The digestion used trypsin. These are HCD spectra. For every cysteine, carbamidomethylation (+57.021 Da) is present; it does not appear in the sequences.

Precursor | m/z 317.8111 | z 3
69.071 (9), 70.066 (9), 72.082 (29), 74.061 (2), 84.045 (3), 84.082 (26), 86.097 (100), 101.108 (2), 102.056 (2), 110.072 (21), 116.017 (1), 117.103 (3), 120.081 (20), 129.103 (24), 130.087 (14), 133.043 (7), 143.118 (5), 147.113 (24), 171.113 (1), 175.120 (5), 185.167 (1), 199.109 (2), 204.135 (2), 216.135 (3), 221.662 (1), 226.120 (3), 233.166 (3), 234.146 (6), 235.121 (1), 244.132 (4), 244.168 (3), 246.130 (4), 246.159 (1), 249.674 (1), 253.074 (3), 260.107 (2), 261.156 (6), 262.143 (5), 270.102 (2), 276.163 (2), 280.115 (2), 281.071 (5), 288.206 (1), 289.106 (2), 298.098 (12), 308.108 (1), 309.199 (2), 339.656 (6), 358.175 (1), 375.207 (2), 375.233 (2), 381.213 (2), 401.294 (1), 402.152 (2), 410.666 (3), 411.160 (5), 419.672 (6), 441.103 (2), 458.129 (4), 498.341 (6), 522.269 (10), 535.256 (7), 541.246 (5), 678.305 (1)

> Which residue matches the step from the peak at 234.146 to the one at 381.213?
The separation is 147.067, consistent with phenylalanine (F) at residue mass 147.068.

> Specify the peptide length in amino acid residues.
Residues: 7.

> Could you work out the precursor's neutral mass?
In daltons, 950.411, from (m/z − 1.00728) × 3.

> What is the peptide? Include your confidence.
{"ICHCFSK": "confident, 99%"}

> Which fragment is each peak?
74.061 -> y1^2, 84.082 -> imm K-17, 86.097 -> imm L/I, 101.108 -> imm K, 110.072 -> imm H, 120.081 -> imm F, 129.103 -> y1-18, 130.087 -> y1-17, 133.043 -> imm C(cam), 147.113 -> y1, 216.135 -> y2-18, 234.146 -> y2, 246.130 -> a2, 270.102 -> CH-28 internal, 280.115 -> y6^3, 298.098 -> CH internal, 308.108 -> CF internal, 339.656 -> y5^2, 381.213 -> y3, 410.666 -> y6-18^2, 411.160 -> y6-17^2, 419.672 -> y6^2, 458.129 -> CHC internal, 541.246 -> y4, 678.305 -> y5